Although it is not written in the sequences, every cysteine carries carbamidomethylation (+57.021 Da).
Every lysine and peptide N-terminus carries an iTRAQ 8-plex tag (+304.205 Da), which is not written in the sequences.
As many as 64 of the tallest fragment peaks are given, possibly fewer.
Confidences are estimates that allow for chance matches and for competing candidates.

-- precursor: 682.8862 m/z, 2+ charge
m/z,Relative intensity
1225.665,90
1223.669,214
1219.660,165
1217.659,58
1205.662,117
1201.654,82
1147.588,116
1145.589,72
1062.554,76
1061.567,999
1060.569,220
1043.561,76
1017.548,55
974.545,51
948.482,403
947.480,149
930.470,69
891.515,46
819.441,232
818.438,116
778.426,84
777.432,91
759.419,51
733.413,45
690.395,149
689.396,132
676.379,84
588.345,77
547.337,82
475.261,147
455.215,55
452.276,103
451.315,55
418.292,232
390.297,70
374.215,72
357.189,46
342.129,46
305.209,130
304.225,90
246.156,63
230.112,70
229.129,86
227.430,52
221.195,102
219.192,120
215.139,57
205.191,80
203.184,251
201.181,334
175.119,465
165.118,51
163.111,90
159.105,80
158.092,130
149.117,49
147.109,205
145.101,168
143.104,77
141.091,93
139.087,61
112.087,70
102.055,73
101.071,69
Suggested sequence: IEETITQAR
Conf.: confident, 99%
Theoretical neutral mass: 1363.7614 Da
Error: -2.6 ppm
Backbone bonds with an ion: 8 of 8
Residues whose order the peaks leave open: none
Peaks accounted for: 175.119 (y1), 418.292 (b1), 947.480 (y8), 475.261 (y4), 689.396 (y6), 158.092 (y1-NH3), 818.438 (y7), 777.432 (b4), 229.129 (y2-NH3), 676.379 (b3), 547.337 (b2), 588.345 (y5), 102.055 (immonium E), 374.215 (y3), 112.087 (immonium R-NH3), 390.297 (a1), 101.071 (immonium Q), 246.156 (y2), 759.419 (b4-H2O), 357.189 (y3-NH3)

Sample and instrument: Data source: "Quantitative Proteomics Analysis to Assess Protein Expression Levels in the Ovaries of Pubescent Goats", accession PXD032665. The sample under study is from Capra hircus. Experimental condition: strain: Anhui white goat; material: ovary; itraq mix: prepubertal and pubertal ovaries. The protein sample was treated with trypsin for digestion. The instrument in this experiment was Q Exactive HF.